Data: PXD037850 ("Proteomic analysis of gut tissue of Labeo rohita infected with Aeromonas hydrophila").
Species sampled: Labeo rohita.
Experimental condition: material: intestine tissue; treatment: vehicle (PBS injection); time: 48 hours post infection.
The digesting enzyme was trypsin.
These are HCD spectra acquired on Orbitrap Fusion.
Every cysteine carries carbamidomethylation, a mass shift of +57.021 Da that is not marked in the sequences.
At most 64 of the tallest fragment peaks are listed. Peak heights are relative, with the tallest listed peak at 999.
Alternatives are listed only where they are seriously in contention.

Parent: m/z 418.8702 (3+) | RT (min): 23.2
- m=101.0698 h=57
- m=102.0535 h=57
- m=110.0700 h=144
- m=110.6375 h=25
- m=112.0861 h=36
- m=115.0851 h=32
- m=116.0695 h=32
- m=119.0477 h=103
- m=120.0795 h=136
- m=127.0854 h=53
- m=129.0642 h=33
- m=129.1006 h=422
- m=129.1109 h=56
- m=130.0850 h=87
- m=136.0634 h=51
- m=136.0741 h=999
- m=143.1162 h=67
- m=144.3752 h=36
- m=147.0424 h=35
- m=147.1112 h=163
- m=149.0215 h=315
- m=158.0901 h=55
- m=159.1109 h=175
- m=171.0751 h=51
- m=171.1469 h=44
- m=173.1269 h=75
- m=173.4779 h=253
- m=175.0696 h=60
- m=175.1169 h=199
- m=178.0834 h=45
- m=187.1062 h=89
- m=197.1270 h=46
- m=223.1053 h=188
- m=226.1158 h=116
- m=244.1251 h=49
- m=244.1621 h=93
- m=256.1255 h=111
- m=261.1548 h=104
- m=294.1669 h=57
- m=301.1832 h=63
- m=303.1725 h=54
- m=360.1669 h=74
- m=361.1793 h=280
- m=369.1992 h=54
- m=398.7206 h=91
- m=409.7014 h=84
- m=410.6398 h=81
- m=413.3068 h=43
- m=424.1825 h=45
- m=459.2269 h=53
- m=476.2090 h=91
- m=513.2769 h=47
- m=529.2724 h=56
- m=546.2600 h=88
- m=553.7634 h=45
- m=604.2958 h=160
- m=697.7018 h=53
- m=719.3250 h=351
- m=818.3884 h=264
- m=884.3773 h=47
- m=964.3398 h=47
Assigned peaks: 175.1169 (y(1) +R); 361.1793 (y(3) +GE); 476.2090 (y(4) +D); 604.2958 (y(5) +K); 719.3250 (y(6) +D); 360.1669 (y(6)^2); 818.3884 (y(7) +V); 409.7014 (y(7)^2); 459.2269 (y(8)^2 +V); 546.2600 (y(10)^2 +SS); 158.0901 (y(1)-NH3); 223.1053 (a(2)); 159.1109 (int(SV-CO)); 175.0696 (int(SS)); 187.1062 (int(SV)); 244.1251 (int(DK)); 102.0535 (E immonium); 112.0861 (R-NH3 immonium); 129.1109 (R immonium); 136.0741 (Y immonium)
Rank 1: YSSVVDKDGER (confidence 99%)
Chemical formula: C52H83N15O21; Intensity explained: 49%; Backbone bonds with an ion: 8 of 10; Neutral mass: 1253.589 Da; Residues the ladder does not order: G9-E10